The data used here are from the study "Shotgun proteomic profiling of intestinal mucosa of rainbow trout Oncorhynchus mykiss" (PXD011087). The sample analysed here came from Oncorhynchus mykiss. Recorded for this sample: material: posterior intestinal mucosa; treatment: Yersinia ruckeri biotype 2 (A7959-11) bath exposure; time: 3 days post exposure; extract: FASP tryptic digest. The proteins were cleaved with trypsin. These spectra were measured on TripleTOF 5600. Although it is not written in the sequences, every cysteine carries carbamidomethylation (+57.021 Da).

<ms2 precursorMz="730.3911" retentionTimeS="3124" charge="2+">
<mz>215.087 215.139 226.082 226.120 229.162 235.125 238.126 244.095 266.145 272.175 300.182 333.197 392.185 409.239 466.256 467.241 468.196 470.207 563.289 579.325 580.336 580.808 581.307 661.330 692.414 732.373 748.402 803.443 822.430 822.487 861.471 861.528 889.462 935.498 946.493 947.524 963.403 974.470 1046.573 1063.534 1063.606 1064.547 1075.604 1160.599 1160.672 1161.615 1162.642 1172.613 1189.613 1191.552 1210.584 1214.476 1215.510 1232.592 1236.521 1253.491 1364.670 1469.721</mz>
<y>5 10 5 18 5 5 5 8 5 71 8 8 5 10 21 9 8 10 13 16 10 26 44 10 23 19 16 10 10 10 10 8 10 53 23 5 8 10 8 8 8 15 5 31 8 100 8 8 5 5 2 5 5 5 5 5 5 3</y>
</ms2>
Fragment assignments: y2 +PR 272.175; y3 +H 409.239; y4 +G 466.256; y5 +L 579.325; y6 +L 692.414; y8 +NE 935.498; y10 +PQ 1160.599; y10^2 580.808; y7-H2O 803.443
Putative peptide: WLPQNELLGHPR
Assignment confidence: 99%
Mods: none
Chemical formula: C67H102N20O17
Calculated mass: 1458.7732 Da
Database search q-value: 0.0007
Precursor neutral mass: 1458.768 Da